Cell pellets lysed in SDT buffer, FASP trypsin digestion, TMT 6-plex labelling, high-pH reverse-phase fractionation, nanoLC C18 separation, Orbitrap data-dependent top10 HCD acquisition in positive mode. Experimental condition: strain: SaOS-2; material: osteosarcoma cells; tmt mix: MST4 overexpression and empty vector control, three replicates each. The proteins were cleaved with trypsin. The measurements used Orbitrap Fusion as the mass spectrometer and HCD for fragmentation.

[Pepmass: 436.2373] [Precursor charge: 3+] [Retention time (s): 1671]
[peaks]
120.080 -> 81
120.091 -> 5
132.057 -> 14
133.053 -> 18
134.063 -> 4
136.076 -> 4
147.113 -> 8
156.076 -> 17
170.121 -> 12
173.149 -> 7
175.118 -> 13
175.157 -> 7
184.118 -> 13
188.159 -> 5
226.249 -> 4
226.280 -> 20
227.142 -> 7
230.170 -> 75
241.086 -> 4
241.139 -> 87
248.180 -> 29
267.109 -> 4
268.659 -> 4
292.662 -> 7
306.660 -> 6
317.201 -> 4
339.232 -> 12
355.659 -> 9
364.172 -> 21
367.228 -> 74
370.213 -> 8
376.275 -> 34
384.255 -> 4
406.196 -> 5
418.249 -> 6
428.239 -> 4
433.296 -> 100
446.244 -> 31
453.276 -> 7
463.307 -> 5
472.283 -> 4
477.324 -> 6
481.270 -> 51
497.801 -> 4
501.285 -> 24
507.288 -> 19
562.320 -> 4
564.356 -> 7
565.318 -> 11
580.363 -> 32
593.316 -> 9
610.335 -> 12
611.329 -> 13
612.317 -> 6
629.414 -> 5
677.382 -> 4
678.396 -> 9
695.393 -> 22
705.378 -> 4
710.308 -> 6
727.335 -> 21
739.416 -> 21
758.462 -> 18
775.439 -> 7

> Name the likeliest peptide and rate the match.
[+229.1629]-HNMDFGK[+229.1629] (prob. 99%)

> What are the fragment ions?
433.296 -> y(2), 241.139 -> b(2) 2+, 120.080 -> Imm-F, 230.170 -> intact tag, 367.228 -> b(1), 481.270 -> b(2), 376.275 -> y(1), 580.363 -> y(3), 695.393 -> y(4), 727.335 -> b(4), 364.172 -> b(4) 2+, 184.118 -> b(1) 2+, 339.232 -> a(1), 355.659 -> b(4)-NH3 2+, 453.276 -> a(2), 710.308 -> b(4)-NH3, 306.660 -> b(3) 2+, 612.317 -> b(3), 677.382 -> y(4)-H2O

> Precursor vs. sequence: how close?
The error is -0.4 ppm relative to the theoretical m/z of 436.2375.

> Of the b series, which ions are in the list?
b1, b2, b3 and b4.

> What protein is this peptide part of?
C-Maf-inducing protein (CMIP, Q8IY22), residues 273 to 279.

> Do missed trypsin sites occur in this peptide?
Missed cleavages: none.